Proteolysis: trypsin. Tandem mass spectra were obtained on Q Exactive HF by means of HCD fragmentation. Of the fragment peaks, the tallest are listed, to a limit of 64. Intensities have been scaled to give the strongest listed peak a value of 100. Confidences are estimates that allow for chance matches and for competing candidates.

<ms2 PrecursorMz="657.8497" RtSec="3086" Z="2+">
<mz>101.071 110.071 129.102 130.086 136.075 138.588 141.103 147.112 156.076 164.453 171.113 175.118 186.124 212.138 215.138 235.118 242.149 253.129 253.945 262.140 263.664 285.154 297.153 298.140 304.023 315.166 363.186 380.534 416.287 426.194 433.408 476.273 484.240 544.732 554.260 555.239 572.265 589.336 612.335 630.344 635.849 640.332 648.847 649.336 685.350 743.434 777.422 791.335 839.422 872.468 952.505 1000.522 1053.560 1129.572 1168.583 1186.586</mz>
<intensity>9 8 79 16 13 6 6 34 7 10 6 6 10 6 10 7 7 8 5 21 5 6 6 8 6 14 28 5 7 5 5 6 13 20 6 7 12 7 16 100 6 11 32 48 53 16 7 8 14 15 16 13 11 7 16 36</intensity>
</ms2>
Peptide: no reliable match
Measured neutral mass: 1313.685 Da